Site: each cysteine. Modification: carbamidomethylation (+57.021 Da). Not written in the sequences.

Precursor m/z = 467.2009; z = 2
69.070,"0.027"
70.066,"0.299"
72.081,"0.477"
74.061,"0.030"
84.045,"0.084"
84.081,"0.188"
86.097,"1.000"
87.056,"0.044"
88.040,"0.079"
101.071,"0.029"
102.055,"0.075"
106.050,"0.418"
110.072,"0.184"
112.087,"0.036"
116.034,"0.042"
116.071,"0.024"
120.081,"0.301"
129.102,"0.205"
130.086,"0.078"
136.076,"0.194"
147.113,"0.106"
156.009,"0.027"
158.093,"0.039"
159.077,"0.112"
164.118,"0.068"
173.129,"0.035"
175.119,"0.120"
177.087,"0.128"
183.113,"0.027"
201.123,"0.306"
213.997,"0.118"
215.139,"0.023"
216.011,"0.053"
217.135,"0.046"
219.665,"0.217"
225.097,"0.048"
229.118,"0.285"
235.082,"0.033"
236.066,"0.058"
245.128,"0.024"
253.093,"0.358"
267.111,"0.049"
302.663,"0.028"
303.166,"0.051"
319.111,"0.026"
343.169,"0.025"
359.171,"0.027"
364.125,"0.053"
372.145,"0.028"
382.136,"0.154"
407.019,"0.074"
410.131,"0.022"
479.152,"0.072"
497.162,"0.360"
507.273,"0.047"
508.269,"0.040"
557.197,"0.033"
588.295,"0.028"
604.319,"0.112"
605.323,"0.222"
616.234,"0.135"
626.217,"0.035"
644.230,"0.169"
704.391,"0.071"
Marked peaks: {"106.050": "y1", "177.087": "y2", "253.093": "b2", "382.136": "b3", "497.162": "b4", "644.230": "b5", "159.077": "y2-H2O", "235.082": "b2-H2O", "364.125": "b3-H2O", "479.152": "b4-H2O", "626.217": "b5-H2O", "88.040": "a1", "225.097": "a2", "616.234": "a5", "267.111": "internal HE", "84.045": "immonium E-H2O", "86.097": "immonium L/I", "102.055": "immonium E", "110.072": "immonium H", "120.081": "immonium F"}
Best match: DHEDFLAS [firm]
Modifications: none | Monoisotopic mass: 932.3876 Da | Precursor error: -0.4 ppm | Share of listed intensity explained: 49% | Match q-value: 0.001 | Peptide ends: one end was not made by the enzyme | Stretches of unproven order: D1-H2

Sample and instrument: Digested with trypsin. Measured on Q Exactive HF (HCD).